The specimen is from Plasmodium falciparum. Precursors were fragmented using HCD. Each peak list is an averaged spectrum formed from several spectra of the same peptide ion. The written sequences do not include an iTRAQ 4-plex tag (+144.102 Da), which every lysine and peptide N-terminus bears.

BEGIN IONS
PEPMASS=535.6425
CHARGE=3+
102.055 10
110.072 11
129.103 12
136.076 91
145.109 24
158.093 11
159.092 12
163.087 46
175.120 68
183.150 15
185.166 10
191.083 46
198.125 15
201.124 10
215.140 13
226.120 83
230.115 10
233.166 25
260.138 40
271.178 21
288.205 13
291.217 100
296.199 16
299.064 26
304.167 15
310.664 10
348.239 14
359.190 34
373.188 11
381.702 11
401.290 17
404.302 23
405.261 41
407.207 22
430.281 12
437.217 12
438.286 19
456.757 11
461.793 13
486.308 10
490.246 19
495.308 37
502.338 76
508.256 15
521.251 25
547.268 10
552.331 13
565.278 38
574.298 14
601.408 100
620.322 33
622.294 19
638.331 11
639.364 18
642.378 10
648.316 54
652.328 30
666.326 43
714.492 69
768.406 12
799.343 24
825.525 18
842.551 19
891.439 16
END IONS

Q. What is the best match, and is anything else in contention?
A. DFTGTPQIVTLLR
Confidence in the match: 0.99

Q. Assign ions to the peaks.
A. 175.12 y1; 288.21 y2; 401.29 y3; 502.34 y4; 601.41 y5; 714.49 y6; 842.55 y7; 260.14 b1; 407.21 b2; 508.26 b3; 565.28 b4; 666.33 b5; 891.44 b7; 158.09 y1-NH3; 271.18 y2-NH3; 825.53 y7-NH3; 461.79 y8-NH3²⁺; 490.25 b3-H2O; 547.27 b4-H2O; 648.32 b5-H2O; 638.33 a5; 145.11 cleaved tag